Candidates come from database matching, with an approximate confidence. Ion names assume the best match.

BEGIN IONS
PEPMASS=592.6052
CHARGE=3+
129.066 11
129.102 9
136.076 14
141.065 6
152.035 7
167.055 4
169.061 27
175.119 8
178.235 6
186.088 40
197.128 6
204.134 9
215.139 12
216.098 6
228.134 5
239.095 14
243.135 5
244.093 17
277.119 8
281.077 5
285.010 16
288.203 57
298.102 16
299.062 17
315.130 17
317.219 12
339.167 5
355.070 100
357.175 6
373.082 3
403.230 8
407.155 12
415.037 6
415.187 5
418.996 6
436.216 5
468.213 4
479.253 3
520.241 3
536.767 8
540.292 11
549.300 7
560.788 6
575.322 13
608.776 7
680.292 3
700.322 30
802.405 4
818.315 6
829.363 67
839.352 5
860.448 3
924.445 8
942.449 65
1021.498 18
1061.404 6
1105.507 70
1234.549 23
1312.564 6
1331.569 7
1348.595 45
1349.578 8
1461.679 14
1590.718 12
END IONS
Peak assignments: 175.119 y1 +R, 288.203 y2 +I, 403.230 y3 +D, 540.292 y4 +H, 700.322 y5 +C[Carbamidomethyl], 829.363 y6 +E, 415.187 y6++, 942.449 y7 +I, 1105.507 y8 +Y, 1234.549 y9 +E, 1348.595 y10 +N, 1461.679 y11 +I, 1590.718 y12 +E, 186.088 b2 +GQ, 315.130 b3 +E, 924.445 y7-H2O, 608.776 y9-H2O++, 1331.569 y10-NH3, 169.061 b2-NH3, 298.102 b3-NH3, 215.139 int(EI-CO), 216.098 int(NE-CO), 228.134 int(IN), 243.135 int(EI), 244.093 int(NE), 339.167 int(EIN-H2O), 357.175 int(EIN), 407.155 int(NEY), 520.241 int(INEY), 136.076 immonium Y
Match: GQEINEYIEC[Carbamidomethyl]HDIR
Reliability: 99%
Mods: carbamidomethylation on C10
Taxon: Trichoplusia ni
Neutral mass: 1774.794 Da
Residues the ladder does not order: G1-Q2

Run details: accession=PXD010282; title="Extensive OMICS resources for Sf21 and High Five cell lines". The study's record names Spodoptera frugiperda and Trichoplusia ni. The digestion used trypsin. Multiply charged fragments may be listed at their singly charged m/z, since the data were charge-deconvoluted.